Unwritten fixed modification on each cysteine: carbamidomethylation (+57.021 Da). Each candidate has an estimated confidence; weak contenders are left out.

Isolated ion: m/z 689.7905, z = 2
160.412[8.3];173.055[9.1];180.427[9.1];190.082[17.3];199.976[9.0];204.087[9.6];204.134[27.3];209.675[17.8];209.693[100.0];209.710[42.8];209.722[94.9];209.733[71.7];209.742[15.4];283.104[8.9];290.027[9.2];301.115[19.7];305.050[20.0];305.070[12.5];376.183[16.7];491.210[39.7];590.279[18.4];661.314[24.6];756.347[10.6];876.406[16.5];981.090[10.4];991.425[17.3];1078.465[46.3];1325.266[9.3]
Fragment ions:
y2	204.134
y4	376.183
y5	491.210
y6	590.279
y7	661.314
y9	876.406
y10	991.425
y11	1078.465
b2	173.055
b3	301.115
b3-H2O	283.104
Proposed sequence: DGQSDSQAVDGDGK
Confidence: 99%
PTMs: none; Chemical formula: C52H83N17O27; Explained intensity: 34%; Protein match: Chromogranin-A (Chga, P26339); Residues: 277-290; Termini: one end was not made by the enzyme; Order taken from the database: D1-G2, S6-Q7, G11-D12, G13-K14

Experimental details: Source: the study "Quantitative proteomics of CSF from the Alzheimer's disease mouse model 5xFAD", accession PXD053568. Sample origin: Mus musculus. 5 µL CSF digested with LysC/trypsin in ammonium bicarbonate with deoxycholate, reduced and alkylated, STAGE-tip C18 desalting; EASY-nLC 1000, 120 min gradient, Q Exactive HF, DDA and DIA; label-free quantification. Recorded for this sample: material: cerebrospinal fluid. The peptides come from proteins digested with trypsin. The spectra come from Q Exactive HF, and fragmentation was by HCD.